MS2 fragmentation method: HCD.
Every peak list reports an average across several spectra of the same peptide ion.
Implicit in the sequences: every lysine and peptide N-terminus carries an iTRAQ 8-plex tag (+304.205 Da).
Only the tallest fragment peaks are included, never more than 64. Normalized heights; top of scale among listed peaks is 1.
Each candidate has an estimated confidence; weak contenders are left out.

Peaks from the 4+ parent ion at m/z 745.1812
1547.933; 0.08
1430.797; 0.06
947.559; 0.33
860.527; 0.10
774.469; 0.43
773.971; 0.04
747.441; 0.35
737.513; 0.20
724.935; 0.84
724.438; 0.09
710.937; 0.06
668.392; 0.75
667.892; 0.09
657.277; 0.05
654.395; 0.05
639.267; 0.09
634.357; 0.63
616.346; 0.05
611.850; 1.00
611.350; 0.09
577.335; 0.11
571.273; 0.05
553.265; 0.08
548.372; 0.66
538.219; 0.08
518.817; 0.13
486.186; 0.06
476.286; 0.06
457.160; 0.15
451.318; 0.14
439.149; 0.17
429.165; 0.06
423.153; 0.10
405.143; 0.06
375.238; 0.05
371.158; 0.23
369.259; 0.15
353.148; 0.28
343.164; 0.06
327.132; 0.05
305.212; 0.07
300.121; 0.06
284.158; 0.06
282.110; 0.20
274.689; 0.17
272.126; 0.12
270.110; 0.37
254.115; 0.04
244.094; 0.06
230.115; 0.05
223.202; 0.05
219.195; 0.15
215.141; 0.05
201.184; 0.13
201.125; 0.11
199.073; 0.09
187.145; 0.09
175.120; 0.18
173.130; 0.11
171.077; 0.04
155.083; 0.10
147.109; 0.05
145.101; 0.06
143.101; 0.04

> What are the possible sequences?
KPSDADILVPGDTISLIGTTSLR
Reliability: 99%
Alternatives: -

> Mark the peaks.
{"b6^2+": 611.850, "b8^2+": 724.935, "b7^2+": 668.392, "y6": 634.357, "b9^2+": 774.469, "int(PGD)": 270.110, "y7": 747.441, "y9": 947.559, "int(PSDA)": 371.158, "int(PSD-H2O)": 282.110, "b1": 737.513, "y1": 175.120, "b1^2+": 369.259, "b4^2+": 518.817, "y5": 577.335, "int(IS)": 201.125, "int(IS-CO)": 173.130, "y8": 860.527, "int(PG)": 155.083, "int(TI-CO)": 187.145, "b9": 1547.933, "tag ion": 305.212, "int(PSDAD)": 486.186, "int(PSD)": 300.121, "y14": 1430.797, "y4": 476.286, "y3": 375.238, "y6-H2O": 616.346, "int(PGDTIS)": 571.273, "int(TI)": 215.141}